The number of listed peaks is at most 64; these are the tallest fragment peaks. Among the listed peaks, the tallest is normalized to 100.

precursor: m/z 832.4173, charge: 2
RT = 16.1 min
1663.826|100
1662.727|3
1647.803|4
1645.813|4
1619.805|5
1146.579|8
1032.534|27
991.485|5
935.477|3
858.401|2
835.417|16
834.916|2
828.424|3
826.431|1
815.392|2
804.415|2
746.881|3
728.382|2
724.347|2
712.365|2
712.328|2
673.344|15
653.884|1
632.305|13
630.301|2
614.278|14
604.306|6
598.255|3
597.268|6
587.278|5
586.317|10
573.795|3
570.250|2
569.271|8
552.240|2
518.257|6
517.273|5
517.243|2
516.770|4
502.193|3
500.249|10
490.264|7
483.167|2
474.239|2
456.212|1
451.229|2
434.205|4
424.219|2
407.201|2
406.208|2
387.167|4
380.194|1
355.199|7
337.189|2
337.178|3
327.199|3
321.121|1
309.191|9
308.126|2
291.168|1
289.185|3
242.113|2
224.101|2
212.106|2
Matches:
1. GPSIYNPVYSPEAAAK: secure, 99%
Theoretical neutral mass: 1662.8253 Da; Mass error: -3.2 ppm; Cleavages seen: 9 of 15; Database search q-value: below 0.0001; From protein: Glycosyl transferase family 51 (Amuc_1241, B2URI1); Residues: 216-231; Species: Akkermansia muciniphila; Measured neutral mass: 1662.820 Da; Residues the ladder does not order: G1-S3, P11-A13, A14-K16
What each peak is:
1663.83	p
1032.53	y10
673.34	y7
632.31	b6
586.32	y6
500.25	b5-H2O
1146.58	y11
355.20	b4
490.26	a5
604.31	a6
518.26	b5
991.49	b9
516.77	y10++
573.80	y11++
327.20	a4
746.88	y14-NH3++
828.42	b8
935.48	y9
289.19	y3
337.19	b4-H2O
712.33	b7-NH3
224.10	b3-H2O
242.11	b3

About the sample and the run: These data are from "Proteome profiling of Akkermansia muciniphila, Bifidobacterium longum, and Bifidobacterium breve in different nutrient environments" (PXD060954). Sampled organism(s): Akkermansia muciniphila ATCC BAA-835. Experimental condition: strain: ATCC BAA-835; treatment: monoculture; medium: BHI base medium; material: cell pellet; time: 24 h. Proteolysis was carried out with trypsin. The measurements were made on timsTOF Pro.